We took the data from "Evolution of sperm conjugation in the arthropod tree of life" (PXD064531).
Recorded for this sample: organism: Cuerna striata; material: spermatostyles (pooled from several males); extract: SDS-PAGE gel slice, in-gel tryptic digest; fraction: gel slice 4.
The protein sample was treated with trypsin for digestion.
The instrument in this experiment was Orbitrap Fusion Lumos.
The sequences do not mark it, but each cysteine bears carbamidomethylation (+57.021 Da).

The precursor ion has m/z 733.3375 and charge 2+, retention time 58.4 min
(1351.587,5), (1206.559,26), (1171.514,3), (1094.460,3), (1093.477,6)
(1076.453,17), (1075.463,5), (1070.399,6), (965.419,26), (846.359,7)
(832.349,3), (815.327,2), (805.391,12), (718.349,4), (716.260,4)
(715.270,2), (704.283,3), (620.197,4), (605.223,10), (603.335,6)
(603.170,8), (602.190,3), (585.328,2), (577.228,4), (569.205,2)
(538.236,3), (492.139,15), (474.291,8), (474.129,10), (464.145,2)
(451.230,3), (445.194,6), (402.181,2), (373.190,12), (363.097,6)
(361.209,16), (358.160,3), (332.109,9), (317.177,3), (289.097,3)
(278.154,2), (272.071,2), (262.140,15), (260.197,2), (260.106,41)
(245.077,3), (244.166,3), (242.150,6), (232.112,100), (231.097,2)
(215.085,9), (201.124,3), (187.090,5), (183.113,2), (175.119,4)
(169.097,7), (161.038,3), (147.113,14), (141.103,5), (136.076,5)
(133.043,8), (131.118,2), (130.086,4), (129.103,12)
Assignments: 147.113 y(1)+ +K | 262.140 y(2)+ +D | 361.209 y(3)+ +V | 474.291 y(4)+ +I | 603.335 y(5)+ +E | 718.349 y(6)+ +D | 805.391 y(7)+ +S | 965.419 y(8)+ +C | 1093.477 y(9)+ +Q | 1206.559 y(10)+ +L | 260.106 b(2)+ +CV | 373.190 b(3)+ +L | 129.103 y(1)-H2O+ | 130.086 y(1)-NH3+ | 585.328 y(5)-H2O+ | 1075.463 y(9)-H2O+ | 1076.453 y(9)-NH3+ | 538.236 y(9)-H2O++ | 133.043 a(1)+ | 232.112 a(2)+ | 242.150 internal LQ | 245.077 internal DE | 289.097 internal QC | 332.109 internal SDE | 358.160 internal DEI | 363.097 internal CSD | 402.181 internal LQC | 445.194 internal SDEI | 492.139 internal CSDE
Ranked matches: {"CVLQCSDEIVDK": 0.99}
Mods: only the fixed ones
Chemical formula: C59H100N16O23S2
Calculated monoisotopic mass: 1464.6589 Da
Precursor mass error: +1.1 ppm
Bond coverage: 10 of 11
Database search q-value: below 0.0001
Protein match: Protein FAM136A (g.19859, A0A1B6FK19)
Residues: 82-93
Residues whose order the peaks leave open: C1-V2